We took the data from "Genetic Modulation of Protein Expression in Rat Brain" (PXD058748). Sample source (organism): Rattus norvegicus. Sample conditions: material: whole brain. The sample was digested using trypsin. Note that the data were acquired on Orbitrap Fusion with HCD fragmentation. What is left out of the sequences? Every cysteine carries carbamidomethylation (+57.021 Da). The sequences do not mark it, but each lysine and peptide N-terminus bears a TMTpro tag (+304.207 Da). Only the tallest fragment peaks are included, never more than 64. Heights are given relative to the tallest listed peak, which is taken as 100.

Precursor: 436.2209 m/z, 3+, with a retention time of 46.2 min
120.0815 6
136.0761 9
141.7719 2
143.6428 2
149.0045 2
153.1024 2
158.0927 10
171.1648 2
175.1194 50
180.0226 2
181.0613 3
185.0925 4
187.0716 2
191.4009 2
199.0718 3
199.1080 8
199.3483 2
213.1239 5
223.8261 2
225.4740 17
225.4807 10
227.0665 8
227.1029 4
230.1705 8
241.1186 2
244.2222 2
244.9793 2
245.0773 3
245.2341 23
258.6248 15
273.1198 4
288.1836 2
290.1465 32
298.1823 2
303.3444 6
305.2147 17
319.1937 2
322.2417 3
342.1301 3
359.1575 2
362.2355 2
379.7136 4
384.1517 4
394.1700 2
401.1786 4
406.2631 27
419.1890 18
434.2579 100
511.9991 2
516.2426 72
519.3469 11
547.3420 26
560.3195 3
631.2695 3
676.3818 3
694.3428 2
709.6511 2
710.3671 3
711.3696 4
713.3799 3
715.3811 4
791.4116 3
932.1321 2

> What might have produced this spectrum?
EIEDPEDR (very strong, 99%)

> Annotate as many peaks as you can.
434.2579 (b1); 516.2426 (y4); 175.1194 (y1); 290.1465 (y2); 406.2631 (a1); 547.3420 (b2); 419.1890 (y3); 305.2147 (intact tag); 258.6248 (y4²⁺); 519.3469 (a2); 158.0927 (y1-NH3); 227.0665 (internal-ED-H2O); 199.1080 (internal-PE-CO); 273.1198 (y2-NH3); 401.1786 (y3-H2O); 227.1029 (internal-PE); 245.0773 (internal-ED); 676.3818 (b3); 342.1301 (internal-EDP); 791.4116 (b4); 631.2695 (y5)

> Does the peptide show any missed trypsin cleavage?
There are none.

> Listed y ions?
y1, y2, y3, y4 and y5.

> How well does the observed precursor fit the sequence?
The calculated m/z equals 436.2197; accordingly, the error equals +2.7 ppm.